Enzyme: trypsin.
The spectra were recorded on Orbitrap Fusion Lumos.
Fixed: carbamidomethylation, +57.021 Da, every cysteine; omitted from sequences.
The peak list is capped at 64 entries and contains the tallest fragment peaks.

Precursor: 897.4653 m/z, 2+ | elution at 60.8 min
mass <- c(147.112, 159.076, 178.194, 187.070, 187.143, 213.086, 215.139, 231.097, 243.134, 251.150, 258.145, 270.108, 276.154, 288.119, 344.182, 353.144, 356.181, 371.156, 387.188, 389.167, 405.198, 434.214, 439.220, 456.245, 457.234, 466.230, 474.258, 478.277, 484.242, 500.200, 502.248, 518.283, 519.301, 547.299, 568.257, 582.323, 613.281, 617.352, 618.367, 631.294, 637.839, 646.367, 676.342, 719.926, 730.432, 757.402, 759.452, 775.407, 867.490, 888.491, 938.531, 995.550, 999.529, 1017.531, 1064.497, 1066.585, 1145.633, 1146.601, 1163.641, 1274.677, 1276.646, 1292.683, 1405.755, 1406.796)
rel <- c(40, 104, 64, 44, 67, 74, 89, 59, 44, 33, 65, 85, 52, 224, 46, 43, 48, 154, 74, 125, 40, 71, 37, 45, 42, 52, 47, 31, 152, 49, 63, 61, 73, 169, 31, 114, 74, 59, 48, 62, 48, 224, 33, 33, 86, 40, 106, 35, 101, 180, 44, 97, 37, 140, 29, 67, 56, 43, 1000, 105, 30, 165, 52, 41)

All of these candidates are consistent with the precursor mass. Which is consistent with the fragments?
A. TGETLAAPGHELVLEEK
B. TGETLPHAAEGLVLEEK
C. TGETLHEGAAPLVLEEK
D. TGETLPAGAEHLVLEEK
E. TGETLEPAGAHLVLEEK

Option: E; peptide: TGETLEPAGAHLVLEEK. Ion matches (b and y): 14 for A, 14 for B, 14 for C, 15 for D and 21 for E.

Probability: 99%
Explained peaks: y11 = 1163.641 | b3 = 288.119 | internal-PAGAHL = 547.299 | y12 = 1292.683 | b4-H2O = 371.156 | b5-H2O = 484.242 | b4 = 389.167 | y11^2 = 582.323 | y12-H2O = 1274.677 | b2 = 159.076 | y7 = 867.490 | y9 = 995.550 | internal-TL = 215.139 | y6 = 730.432 | b3-H2O = 270.108 | b6-H2O = 613.281 | y3-H2O = 387.188 | internal-ET-H2O = 213.086 | internal-PAGAH = 434.214 | internal-TL-CO = 187.143 | y10 = 1066.585 | y2-H2O = 258.145 | b5 = 502.248 | b6 = 631.294 | y4 = 518.283 | internal-ET = 231.097 | y5 = 617.352 | y11-H2O = 1145.633 | y2 = 276.154 | y13 = 1405.755 | y12-H2O^2 = 637.839 | a5 = 474.258 | internal-ETL = 344.182 | internal-LE = 243.134 | internal-GE = 187.070 | y8 = 938.531 | y11-NH3 = 1146.601 | y3 = 405.198 | y1 = 147.112 | internal-HL = 251.150 | b13 = 1276.646 | b11 = 1064.497